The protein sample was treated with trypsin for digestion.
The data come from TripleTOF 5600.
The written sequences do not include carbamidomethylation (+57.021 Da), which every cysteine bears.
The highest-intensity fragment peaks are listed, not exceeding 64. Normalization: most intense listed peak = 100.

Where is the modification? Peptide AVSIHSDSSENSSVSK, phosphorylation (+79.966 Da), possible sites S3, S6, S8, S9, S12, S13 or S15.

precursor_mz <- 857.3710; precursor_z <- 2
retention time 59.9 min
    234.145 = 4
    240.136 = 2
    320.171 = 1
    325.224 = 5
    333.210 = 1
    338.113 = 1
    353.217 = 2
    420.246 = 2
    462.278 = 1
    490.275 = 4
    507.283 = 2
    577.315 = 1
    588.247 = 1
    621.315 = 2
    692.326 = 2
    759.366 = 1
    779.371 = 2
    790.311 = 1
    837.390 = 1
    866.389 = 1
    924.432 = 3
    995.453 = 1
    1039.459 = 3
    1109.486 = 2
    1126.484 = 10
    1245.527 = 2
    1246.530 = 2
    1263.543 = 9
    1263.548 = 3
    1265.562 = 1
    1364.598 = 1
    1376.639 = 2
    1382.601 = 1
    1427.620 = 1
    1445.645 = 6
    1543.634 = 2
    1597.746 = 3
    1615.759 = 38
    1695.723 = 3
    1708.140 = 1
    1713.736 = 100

It is on S3, making the peptide AVS[Phospho]IHSDSSENSSVSK. There is a fit between y11+ at 1126.484, y12+ at 1263.543 and y13+ at 1376.639 and S3, and none between y11+ at 1126.484, y12+ at 1263.543 and y13+ at 1376.639 and S6. The ion evidence from y10+ at 1039.459, y11+ at 1126.484 and y12+ at 1263.543 matches a modified S3 and not a modification on S8. S3 accounts for y10+ at 1039.459, y11+ at 1126.484 and y12+ at 1263.543, which S9 cannot do.

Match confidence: 99%
Peak annotations: 234.15 y2+; 333.21 y3+; 420.25 y4+; 507.28 y5+; 621.32 y6+; 837.39 y8+; 924.43 y9+; 1039.46 y10+; 1126.48 y11+; 1263.54 y12+; 1376.64 y13+; 1543.63 y14+; 338.11 b3+; 588.25 b5+; 790.31 b7+; 1245.53 y12-H2O+; 1246.53 y12-NH3+; 1445.65 y14-H3PO4+; 240.14 b3-H3PO4+; 353.22 b4-H3PO4+; 490.28 b5-H3PO4+; 577.32 b6-H3PO4+; 692.33 b7-H3PO4+; 779.37 b8-H3PO4+; 866.39 b9-H3PO4+; 995.45 b10-H3PO4+; 1109.49 b11-H3PO4+; 1382.60 b14-H3PO4+; 1713.74 parent+